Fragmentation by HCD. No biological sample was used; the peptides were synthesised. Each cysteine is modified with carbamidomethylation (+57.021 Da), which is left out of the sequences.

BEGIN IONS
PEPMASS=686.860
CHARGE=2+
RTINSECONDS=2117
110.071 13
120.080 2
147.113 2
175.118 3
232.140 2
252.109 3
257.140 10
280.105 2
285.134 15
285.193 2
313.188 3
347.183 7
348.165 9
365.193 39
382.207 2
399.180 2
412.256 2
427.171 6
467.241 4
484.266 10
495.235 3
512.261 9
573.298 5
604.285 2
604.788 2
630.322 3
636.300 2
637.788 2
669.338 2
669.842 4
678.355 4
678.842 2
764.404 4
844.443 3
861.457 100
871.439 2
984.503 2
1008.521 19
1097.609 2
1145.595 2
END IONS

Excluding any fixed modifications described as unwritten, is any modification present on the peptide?
No.

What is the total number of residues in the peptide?
Peptide length = 12 residues.

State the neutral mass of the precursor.
Mass (neutral) 1371.705 Da, computed as (m/z − 1.00728) × 2.

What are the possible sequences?
LNHFPGSFQIGR, confident, 99%

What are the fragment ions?
175.118 [y1] | 232.140 [y2] | 764.404 [y7] | 861.457 [y8] | 1008.521 [y9] | 1145.595 [y10] | 573.298 [y10^2] | 630.322 [y11^2] | 365.193 [b3] | 512.261 [b4] | 347.183 [b3-18] | 348.165 [b3-17] | 495.235 [b4-17] | 484.266 [a4] | 252.109 [int. NH] | 257.140 [int. HF-28] | 285.134 [int. HF] | 399.180 [int. NHF] | 110.071 [immonium H] | 120.080 [immonium F]

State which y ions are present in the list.
y1, y2, y7, y8, y9, y10 and y11.